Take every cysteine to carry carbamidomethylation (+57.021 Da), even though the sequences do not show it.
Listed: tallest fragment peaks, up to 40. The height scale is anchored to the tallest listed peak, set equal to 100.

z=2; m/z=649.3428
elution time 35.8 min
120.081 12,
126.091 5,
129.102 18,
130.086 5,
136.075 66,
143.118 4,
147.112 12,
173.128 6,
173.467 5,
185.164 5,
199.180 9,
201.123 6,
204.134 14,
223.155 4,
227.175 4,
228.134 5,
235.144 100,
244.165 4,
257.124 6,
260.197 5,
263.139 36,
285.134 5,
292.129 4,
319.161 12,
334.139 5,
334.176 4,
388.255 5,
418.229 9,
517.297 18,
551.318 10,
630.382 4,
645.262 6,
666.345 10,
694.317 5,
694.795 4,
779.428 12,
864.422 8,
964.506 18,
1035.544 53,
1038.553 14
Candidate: YVAGQIDYQLK
Confidence: secure, 99%
Molecular formula: C60H92N14O18
Theoretical neutral mass: 1296.6714 Da
Matched intensity: 69%
Backbone bonds with an ion: 8 of 10
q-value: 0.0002
Neutral mass: 1296.671 Da
Stretches of unproven order: Y1-V2, G4-Q5
Peaks accounted for: 129.102 y1-H2O, 130.086 y1-NH3, 136.075 Imm-Y, 147.112 y1, 228.134 int. VAG, 235.144 a2, 257.124 int. AGQ, 260.197 y2, 263.139 b2, 292.129 int. YQ, 334.176 b3, 388.255 y3, 551.318 y4, 666.345 y5, 779.428 y6, 964.506 y8, 1035.544 y9

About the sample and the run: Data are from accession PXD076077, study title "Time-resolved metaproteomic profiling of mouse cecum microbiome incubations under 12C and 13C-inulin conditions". For digestion, trypsin was used. Mass spectrometer Orbitrap Fusion, fragmentation HCD.